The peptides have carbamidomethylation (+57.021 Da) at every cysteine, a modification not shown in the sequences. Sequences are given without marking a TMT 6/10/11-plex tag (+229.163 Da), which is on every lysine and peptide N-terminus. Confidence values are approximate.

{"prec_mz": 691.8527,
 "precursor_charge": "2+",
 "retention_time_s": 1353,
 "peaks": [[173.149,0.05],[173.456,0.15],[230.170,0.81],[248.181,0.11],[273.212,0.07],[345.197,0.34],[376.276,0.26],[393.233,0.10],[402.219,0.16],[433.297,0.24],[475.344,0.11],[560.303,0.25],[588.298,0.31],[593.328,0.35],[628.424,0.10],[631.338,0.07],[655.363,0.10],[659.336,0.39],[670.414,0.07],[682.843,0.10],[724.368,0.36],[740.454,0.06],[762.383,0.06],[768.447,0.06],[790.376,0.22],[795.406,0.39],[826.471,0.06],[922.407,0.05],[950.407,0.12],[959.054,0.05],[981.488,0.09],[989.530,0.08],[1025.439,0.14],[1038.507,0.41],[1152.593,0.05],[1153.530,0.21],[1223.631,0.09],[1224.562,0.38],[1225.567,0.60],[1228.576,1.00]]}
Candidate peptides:
1) N[Deamidated]GWAMCGK (prob. 0.99)
Modifications: deamidation on N1 | Matched intensity: 58% | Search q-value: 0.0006 | Source protein: Beta-defensin 126 (DEFB126, Q9BYW3) | Location: 47-54 | Stretches of unproven order: none
What each peak is:
tag ion	230.17
b1	345.20
y1	376.28
b2	402.22
y2	433.30
a3	560.30
b3	588.30
y3	593.33
a4	631.34
b4	659.34
p-H2O++	682.84
y4	724.37
a5	762.38
b5	790.38
y5	795.41
a6	922.41
b6	950.41
y6	981.49
y7	1038.51

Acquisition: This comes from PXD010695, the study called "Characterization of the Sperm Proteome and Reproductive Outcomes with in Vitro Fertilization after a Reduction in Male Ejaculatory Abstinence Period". The sample was obtained from Homo sapiens. Sample conditions: material: sperm from semen; clinical group: normal. Digest: trypsin. Instrument = Orbitrap Fusion; fragmentation = HCD.